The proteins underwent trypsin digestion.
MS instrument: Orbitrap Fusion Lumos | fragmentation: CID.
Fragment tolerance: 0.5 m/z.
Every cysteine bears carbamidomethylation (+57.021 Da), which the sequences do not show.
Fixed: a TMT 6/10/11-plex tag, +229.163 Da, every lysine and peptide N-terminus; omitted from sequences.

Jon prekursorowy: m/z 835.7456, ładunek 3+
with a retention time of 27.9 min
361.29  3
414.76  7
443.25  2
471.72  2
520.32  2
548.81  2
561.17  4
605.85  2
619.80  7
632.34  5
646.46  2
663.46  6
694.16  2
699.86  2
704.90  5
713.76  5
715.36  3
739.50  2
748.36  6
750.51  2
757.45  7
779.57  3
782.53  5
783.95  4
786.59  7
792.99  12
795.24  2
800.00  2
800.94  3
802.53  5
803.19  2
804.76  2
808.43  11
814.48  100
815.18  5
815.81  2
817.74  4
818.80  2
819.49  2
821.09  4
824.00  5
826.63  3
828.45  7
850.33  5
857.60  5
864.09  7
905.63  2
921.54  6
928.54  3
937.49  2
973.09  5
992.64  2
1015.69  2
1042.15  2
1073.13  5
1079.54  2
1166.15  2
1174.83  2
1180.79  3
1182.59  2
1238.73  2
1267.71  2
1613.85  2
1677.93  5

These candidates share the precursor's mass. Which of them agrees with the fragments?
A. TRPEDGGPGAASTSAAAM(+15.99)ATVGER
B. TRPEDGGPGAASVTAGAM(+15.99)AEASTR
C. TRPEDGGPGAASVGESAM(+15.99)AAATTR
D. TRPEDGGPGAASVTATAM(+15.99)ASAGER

Answer: A (TRPEDGGPGAASTSAAAM(+15.99)ATVGER). Matched b and y ions: 30 for A, 16 for B, 17 for C and 19 for D.

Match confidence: 0.99
Fragment annotation: 361.29 y3 | 561.17 y5 | 632.34 y6 | 779.57 y7 | 850.33 y8 | 921.54 y9 | 992.64 y10 | 1180.79 y12 | 1267.71 y13 | 782.53 y17++ | 1677.93 y19 | 414.76 b5++ | 548.81 b9++ | 1238.73 b11 | 663.46 b12++ | 757.45 b14++ | 792.99 b15++ | 864.09 b17++ | 973.09 b19++ | 1073.13 b21++ | 1166.15 b23++ | 783.95 b15-H2O++ | 928.54 b18-H2O++